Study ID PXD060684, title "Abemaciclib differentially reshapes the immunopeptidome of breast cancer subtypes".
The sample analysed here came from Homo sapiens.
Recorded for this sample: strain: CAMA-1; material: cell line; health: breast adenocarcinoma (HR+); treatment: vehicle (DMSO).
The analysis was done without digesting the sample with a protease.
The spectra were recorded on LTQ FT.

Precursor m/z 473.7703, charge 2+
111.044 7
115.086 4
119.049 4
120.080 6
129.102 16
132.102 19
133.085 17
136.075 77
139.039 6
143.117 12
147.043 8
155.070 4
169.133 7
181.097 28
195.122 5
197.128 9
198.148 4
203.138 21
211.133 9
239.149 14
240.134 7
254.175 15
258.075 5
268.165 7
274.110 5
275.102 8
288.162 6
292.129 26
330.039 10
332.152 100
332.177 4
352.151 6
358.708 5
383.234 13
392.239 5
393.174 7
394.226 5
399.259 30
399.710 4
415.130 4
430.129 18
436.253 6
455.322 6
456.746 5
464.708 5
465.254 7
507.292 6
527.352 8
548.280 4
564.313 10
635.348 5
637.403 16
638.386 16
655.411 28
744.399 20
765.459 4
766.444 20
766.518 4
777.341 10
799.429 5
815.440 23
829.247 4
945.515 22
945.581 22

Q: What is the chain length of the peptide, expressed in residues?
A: 8 amino acid residues.

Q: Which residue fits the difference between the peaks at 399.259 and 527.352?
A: It works out to 128.093, which fits lysine (K) (residue mass 128.095).

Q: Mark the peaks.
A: 132.10: y1+ +L; 203.14: y2+ +A; 399.26: y4+ +PV; 527.35: y5+ +K; 655.41: y6+ +Q; 392.24: y7++ +Q; 292.13: b2+ +YQ; 548.28: b4+ +QK; 744.40: b6+ +PV; 815.44: b7+ +A; 638.39: y6-NH3+; 766.44: y7-NH3+; 275.10: b2-NH3+; 399.71: b7-NH3++; 465.25: precursor-NH3++; 268.17: internal PVA; 136.08: Imm-Y

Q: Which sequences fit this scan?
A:
#1 YQQKPVAL (prob. 99%)

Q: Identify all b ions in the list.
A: b2, b4, b6 and b7.

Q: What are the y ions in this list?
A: y1, y2, y4, y5, y6 and y7.